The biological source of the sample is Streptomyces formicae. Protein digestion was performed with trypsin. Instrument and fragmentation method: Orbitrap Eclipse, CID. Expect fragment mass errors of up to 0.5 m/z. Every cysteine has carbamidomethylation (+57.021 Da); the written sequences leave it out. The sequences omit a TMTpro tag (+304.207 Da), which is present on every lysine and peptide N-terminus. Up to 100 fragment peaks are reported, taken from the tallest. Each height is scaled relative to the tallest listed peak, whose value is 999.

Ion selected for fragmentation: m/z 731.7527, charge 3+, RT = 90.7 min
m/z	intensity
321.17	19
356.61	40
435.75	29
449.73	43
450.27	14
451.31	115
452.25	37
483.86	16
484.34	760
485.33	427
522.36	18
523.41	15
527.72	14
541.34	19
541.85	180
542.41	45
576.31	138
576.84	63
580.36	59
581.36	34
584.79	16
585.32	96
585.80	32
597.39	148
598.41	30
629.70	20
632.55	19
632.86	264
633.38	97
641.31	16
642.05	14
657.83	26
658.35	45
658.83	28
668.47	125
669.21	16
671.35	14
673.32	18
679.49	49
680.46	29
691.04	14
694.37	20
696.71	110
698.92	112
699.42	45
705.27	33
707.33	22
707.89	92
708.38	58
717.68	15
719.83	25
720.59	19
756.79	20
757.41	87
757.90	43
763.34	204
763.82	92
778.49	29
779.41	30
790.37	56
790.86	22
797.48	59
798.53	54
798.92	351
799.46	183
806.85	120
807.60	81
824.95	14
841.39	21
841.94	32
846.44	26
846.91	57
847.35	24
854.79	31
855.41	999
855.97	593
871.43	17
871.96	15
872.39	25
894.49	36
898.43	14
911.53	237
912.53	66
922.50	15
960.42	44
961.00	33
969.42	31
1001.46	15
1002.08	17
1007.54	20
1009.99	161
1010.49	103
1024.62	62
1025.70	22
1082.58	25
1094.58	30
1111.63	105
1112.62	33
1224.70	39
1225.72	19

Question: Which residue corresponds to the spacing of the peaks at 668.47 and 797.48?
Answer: With a residue mass of 129.04, glutamate (E) matches the gap of 129.01.

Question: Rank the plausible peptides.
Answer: HAQAWALSLNEALPLVR
P(correct): 0.99

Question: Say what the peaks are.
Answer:
| m/z | ion |
|---|---|
| 484.34 | y4 |
| 597.39 | y5 |
| 668.47 | y6 |
| 797.48 | y7 |
| 911.53 | y8 |
| 1024.62 | y9 |
| 1111.63 | y10 |
| 1224.70 | y11 |
| 449.73 | b5++ |
| 969.42 | b6 |
| 1082.58 | b7 |
| 541.85 | b7++ |
| 585.32 | b8++ |
| 698.92 | b10++ |
| 763.34 | b11++ |
| 798.92 | b12++ |
| 855.41 | b13++ |
| 1009.99 | b16++ |
| 580.36 | y5-NH3 |
| 576.31 | b8-H2O++ |
| 632.86 | b9-H2O++ |
| 598.41 | y5 M+1 |
| 912.53 | y8 M+1 |
| 1025.70 | y9 M+1 |
| 1112.62 | y10 M+1 |
| 1225.72 | y11 M+1 |

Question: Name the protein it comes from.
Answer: Uncharacterized protein (KY5_3641c, A0A291QAE1), residues 244 to 260.